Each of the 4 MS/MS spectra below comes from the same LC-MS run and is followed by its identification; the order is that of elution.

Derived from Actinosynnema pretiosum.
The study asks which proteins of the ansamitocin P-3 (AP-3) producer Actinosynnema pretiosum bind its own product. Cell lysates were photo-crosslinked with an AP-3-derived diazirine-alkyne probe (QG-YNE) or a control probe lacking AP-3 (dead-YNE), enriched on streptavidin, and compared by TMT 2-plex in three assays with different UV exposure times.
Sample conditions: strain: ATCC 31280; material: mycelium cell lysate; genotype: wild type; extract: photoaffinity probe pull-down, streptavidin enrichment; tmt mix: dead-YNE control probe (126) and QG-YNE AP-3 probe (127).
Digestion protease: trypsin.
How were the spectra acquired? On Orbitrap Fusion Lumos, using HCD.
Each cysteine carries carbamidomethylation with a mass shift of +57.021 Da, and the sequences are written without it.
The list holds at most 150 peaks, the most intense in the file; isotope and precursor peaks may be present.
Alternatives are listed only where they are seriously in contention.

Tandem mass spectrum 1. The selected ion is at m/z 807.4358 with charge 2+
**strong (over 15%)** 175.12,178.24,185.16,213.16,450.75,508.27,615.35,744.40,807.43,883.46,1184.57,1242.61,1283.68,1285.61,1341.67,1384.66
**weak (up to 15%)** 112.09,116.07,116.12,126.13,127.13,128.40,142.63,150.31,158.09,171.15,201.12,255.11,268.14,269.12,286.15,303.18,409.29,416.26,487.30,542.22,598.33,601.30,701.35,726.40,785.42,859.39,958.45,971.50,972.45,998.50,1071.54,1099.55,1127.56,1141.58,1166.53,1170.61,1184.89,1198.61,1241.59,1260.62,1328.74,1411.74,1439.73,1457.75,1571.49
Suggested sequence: LVVTGEDREQALQR (confidence 99%)
Monoisotopic mass: 1612.8533 Da
Precursor mass error: +2.3 ppm
From protein: Biotin-dependent acyl-coenzyme A carboxylase alpha3 subunit (KCV87_23990, A0AA45L456)
Location: 389-402
Measured neutral mass: 1612.857 Da
Peak assignments:
112.09,imm(R-NH3)
158.09,y1-NH3
175.12,y1
185.16,a2
201.12,internal-VT
213.16,b2
286.15,y2-NH3
303.18,y2
416.26,y3
450.75,y7^2+
487.30,y4
508.27,y8^2+
598.33,y5-NH3
601.30,y10^2+
615.35,y5
701.35,y12^2+
726.40,y6-H2O
744.40,y6
807.43,precursor^2+
883.46,y7-NH3
998.50,y8-NH3
1127.56,b10
1170.61,a11
1184.57,y10-NH3
1198.61,b11
1285.61,y11-NH3
1384.66,y12-NH3
1411.74,a13
1439.73,b13

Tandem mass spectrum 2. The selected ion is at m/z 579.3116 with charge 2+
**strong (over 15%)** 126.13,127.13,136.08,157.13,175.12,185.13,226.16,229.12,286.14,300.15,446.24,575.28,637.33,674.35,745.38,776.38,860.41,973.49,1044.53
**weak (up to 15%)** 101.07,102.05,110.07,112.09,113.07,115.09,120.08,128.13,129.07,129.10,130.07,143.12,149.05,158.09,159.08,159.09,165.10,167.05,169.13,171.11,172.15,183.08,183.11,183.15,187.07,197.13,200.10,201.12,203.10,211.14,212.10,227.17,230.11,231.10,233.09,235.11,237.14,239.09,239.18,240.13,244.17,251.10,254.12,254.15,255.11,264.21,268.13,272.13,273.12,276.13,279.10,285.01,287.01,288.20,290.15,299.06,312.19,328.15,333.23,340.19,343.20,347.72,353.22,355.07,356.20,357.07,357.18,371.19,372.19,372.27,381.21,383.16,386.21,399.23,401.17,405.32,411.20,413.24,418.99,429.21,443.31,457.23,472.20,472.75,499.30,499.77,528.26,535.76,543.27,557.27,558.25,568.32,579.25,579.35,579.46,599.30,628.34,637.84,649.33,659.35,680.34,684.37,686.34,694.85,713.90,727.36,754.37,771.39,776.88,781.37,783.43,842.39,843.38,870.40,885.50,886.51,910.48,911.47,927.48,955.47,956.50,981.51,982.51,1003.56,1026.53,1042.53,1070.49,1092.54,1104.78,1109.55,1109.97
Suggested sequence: IAIDAVEGVDR (confidence 99%)
Monoisotopic mass: 1156.6088 Da
Precursor mass error: -0.1 ppm
From protein: Succinate--CoA ligase [ADP-forming] subunit beta (sucC, A0AA45R263)
Location: 139-149
Measured neutral mass: 1156.609 Da
Peak assignments:
102.05,imm(E)
112.09,imm(R-NH3)
143.12,internal-AV-CO
157.13,a2
158.09,y1-NH3
159.08,internal-DA-CO
171.11,internal-AV
175.12,y1
185.13,b2
187.07,internal-DA
201.12,internal-ID-CO
229.12,internal-ID
272.13,internal-GVD
273.12,y2-NH3
286.14,internal-DAV
290.15,y2
300.15,internal-AID
357.18,internal-AVEG
371.19,internal-AIDA
372.19,y3-NH3
401.17,internal-EGVD
413.24,b4
429.21,y4-NH3
446.24,y4
557.27,y5-H2O
558.25,y5-NH3
575.28,y5
674.35,y6
745.38,y7
842.39,y8-H2O
843.38,y8-NH3
860.41,y8
973.49,y9
1044.53,y10

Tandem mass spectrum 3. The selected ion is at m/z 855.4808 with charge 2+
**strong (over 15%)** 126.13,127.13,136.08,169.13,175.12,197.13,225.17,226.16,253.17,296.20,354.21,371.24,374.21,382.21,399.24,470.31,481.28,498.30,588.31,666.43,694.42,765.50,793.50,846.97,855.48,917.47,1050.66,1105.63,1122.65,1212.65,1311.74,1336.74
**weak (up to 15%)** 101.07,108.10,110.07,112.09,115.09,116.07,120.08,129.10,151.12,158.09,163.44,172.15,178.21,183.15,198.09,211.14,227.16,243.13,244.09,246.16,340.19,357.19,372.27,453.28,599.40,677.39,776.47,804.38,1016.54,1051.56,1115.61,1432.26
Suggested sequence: RLEVPVVLTDVDQAR (confidence 99%)
Monoisotopic mass: 1708.9472 Da
Precursor mass error: -0.1 ppm
From protein: Enoyl-CoA hydratase/isomerase family protein (KCV87_12725, A0AA45R6G1)
Location: 354-368
Measured neutral mass: 1708.947 Da
Peak assignments:
101.07,imm(Q)
112.09,imm(R-NH3)
158.09,y1-NH3
169.13,internal-VP-CO
175.12,y1
197.13,internal-VP
243.13,internal-LE
244.09,internal-DQ
246.16,y2
253.17,b2-NH3
296.20,internal-VPV
357.19,y3-NH3
371.24,a3
374.21,y3
382.21,b3-NH3
399.24,b3
470.31,a4
481.28,b4-NH3
498.30,b4
588.31,y5
666.43,a6
677.39,b6-NH3
694.42,b6
765.50,a7
776.47,b7-NH3
793.50,b7
804.38,y7
846.97,precursor-NH3^2+
855.48,precursor^2+
917.47,y8
1016.54,y9
1105.63,b10-NH3
1115.61,y10
1122.65,b10
1212.65,y11
1311.74,y12
1336.74,b12

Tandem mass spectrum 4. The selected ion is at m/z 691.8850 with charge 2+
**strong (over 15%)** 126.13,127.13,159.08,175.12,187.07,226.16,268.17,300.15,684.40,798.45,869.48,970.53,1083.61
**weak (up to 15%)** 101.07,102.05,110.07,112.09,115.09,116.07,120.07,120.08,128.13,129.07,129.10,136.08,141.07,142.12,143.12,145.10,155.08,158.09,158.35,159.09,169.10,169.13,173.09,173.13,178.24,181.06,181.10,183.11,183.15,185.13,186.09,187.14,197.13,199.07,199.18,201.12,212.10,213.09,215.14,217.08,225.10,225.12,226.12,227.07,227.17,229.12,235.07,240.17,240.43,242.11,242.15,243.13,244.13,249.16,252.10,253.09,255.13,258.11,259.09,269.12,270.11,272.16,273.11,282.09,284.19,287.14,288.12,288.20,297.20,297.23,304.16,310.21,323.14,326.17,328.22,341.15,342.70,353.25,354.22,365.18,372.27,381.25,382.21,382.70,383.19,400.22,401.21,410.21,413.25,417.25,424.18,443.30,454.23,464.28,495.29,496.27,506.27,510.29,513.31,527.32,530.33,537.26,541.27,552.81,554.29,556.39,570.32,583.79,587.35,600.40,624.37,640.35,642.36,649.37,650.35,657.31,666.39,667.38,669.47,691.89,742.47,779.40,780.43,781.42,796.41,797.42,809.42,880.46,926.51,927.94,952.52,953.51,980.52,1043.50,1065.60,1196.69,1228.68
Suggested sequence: DALITANPGLLER (confidence 99%)
Monoisotopic mass: 1381.7565 Da
Precursor mass error: -0.8 ppm
From protein: TetR family transcriptional regulator (KCV87_01815, A0AA45R4R3)
Location: 105-117
Measured neutral mass: 1381.755 Da
Peak assignments:
102.05,imm(E)
112.09,imm(R-NH3)
145.10,internal-TA-CO
155.08,internal-PG
158.09,y1-NH3
159.08,a2
173.09,internal-TA
175.12,y1
185.13,internal-AL
186.09,internal-AN
187.07,b2
187.14,internal-IT-CO
197.13,internal-IT-H2O
199.18,internal-LI-CO
212.10,internal-NP
215.14,internal-IT
225.12,internal-LE-H2O
227.17,internal-LI
243.13,internal-LE
268.17,internal-PGL
269.12,internal-NPG
272.16,a3
284.19,internal-GLL
287.14,y2-NH3
300.15,b3
304.16,y2
310.21,internal-LIT-H2O
328.22,internal-LIT
342.70,y6^2+
381.25,internal-PGLL
382.21,internal-NPGL
400.22,y3-NH3
417.25,y3
496.27,b5-H2O
510.29,internal-PGLLE
513.31,y4-NH3
530.33,y4
570.32,y5-NH3
587.35,y5
666.39,y6-H2O
667.38,y6-NH3
684.40,y6
779.40,b8-NH3
780.43,y7-H2O
781.42,y7-NH3
798.45,y7
869.48,y8
952.52,y9-H2O
953.51,y9-NH3
970.53,y9
1065.60,y10-H2O
1083.61,y10
1196.69,y11